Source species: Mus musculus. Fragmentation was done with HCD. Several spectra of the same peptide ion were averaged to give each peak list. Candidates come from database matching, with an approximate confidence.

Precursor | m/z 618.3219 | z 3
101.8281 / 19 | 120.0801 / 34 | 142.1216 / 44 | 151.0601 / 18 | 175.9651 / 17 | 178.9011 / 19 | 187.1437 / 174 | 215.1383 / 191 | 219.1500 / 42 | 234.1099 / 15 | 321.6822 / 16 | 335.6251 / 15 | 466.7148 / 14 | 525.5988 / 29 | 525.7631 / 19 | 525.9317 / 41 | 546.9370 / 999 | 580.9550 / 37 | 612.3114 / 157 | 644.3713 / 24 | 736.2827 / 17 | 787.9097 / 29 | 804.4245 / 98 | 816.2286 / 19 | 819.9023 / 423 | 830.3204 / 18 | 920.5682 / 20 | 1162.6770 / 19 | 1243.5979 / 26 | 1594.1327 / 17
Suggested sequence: TLSYNLEVSNNSRRVT
Estimated confidence: 0.60
Could also be: other 0.40
Annotation:
101.8281 / 19 [unknown] | 120.0801 / 34 [unknown] | 142.1216 / 44 [unknown] | 151.0601 / 18 [unknown] | 175.9651 / 17 [unknown] | 178.9011 / 19 [unknown] | 187.1437 / 174 [a2] | 215.1383 / 191 [b2] | 219.1500 / 42 [unknown] | 234.1099 / 15 [unknown] | 321.6822 / 16 [unknown] | 335.6251 / 15 [unknown] | 466.7148 / 14 [unknown] | 525.5988 / 29 [unknown] | 525.7631 / 19 [unknown] | 525.9317 / 41 [unknown] | 546.9370 / 999 [y14+++] | 580.9550 / 37 [unknown] | 612.3114 / 157 [parent-H2O+++] | 644.3713 / 24 [unknown] | 736.2827 / 17 [unknown] | 787.9097 / 29 [unknown] | 804.4245 / 98 [unknown] | 816.2286 / 19 [unknown] | 819.9023 / 423 [y14++] | 830.3204 / 18 [unknown] | 920.5682 / 20 [unknown] | 1162.6770 / 19 [unknown] | 1243.5979 / 26 [unknown] | 1594.1327 / 17 [unknown]